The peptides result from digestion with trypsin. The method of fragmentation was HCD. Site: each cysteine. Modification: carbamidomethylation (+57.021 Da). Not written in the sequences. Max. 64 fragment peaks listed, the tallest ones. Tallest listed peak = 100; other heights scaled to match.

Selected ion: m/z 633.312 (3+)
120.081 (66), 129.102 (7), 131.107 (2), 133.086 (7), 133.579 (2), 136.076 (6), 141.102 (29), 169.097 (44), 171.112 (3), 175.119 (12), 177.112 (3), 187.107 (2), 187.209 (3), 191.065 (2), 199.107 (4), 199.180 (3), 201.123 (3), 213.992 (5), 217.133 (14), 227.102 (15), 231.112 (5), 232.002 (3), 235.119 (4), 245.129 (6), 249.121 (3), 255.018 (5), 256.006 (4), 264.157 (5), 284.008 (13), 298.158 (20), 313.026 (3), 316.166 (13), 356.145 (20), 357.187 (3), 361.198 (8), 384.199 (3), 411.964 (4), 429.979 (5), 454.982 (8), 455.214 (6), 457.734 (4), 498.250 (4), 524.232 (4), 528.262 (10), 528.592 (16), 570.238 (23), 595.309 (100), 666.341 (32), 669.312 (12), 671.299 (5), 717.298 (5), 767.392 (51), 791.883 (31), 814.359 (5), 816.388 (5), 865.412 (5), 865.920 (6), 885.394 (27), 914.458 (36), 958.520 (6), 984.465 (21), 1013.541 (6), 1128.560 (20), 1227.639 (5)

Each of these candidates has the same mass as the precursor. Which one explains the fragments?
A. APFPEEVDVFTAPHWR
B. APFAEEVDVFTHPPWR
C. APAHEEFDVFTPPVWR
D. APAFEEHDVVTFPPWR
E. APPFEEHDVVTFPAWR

Select A (APFPEEVDVFTAPHWR). Series b and y, matched ions: 20 for A, 6 for B, 5 for C, 4 for D and 6 for E.

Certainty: 0.99
Fragment annotation: 595.31 = y4 | 120.08 = imm. F | 767.39 = y6 | 169.10 = b2 | 914.46 = y7 | 666.34 = y5 | 791.88 = y13++ | 141.10 = a2 | 885.39 = b8 | 570.24 = internal-PEEVD | 984.47 = b9 | 298.16 = y4++ | 356.15 = internal-PEE | 1128.56 = y9 | 528.59 = y13+++ 13C | 227.10 = internal-PE | 217.13 = internal-PF-CO | 316.17 = b3 | 175.12 = y1 | 669.31 = internal-PEEVDV | 528.26 = y13+++ | 361.20 = y2 | 455.21 = internal-PEEV | 865.92 = y14++ 13C | 1013.54 = y8 | 245.13 = internal-PF | 231.11 = internal-FT-H2O | 865.41 = y14++ | 1227.64 = y10 | 671.30 = b6 | 498.25 = y3 | 199.11 = internal-PE-CO | 457.73 = y7++ | 235.12 = internal-PH | 384.20 = y6++ | 249.12 = internal-FT